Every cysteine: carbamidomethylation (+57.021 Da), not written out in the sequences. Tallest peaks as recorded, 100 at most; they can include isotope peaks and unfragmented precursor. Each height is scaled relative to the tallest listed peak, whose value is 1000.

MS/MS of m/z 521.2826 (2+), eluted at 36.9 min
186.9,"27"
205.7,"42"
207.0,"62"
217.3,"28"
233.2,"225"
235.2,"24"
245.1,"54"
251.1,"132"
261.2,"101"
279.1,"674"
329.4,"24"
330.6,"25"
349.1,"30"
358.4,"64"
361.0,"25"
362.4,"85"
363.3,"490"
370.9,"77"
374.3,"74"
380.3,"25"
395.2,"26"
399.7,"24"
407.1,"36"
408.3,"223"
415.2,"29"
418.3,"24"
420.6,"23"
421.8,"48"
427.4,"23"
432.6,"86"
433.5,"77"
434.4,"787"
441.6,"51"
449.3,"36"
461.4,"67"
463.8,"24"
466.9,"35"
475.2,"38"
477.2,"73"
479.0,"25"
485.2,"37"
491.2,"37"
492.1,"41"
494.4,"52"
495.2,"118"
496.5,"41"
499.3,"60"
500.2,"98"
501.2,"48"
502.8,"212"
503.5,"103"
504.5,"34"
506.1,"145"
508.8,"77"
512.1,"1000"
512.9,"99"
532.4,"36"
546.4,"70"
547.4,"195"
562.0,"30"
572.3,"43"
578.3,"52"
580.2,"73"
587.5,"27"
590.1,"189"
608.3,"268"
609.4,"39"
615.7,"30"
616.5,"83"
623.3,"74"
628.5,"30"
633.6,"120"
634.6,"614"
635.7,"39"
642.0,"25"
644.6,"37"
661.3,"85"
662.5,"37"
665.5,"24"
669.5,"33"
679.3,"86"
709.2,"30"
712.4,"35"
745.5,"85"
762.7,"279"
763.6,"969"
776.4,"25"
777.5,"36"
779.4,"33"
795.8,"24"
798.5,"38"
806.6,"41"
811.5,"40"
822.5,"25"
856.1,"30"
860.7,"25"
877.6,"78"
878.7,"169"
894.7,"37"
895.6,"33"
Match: YDESIAPLK[+6.0201]
Conf.: 99%
Mods: a heavy SILAC label on K9 | Error: +2.0 ppm | Bond coverage: 7 of 8 | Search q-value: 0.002 | Protein match: Protein SEY1 (SEY1, Q99287) | Taxon: Saccharomyces cerevisiae | Order taken from the database: L8-K9
Annotation:
- a2, 251.1
- b2-H2O, 261.2
- b2, 279.1
- y3, 363.3
- b3, 408.3
- y4, 434.4
- b4, 495.2
- precursor-H2O++, 512.1
- y5, 547.4
- b5, 608.3
- b5 isotope, 609.4
- y6-H2O, 616.5
- y6, 634.6
- y6 isotope, 635.7
- b6-H2O, 661.3
- b6-H2O isotope, 662.5
- b6, 679.3
- y7-H2O, 745.5
- y7, 763.6
- b7, 776.4
- y8, 878.7

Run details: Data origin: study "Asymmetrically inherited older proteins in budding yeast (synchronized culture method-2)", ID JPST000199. Sample source (organism): Saccharomyces cerevisiae. Recorded for this sample: run type: fraction series; material: daughter cells; time: one synchronized cell cycle from virgin G1 cells; fraction: 2. Enzymatic digestion was performed using trypsin. For these measurements the instrument was LTQ Orbitrap. Fragment tolerance: 0.5 m/z.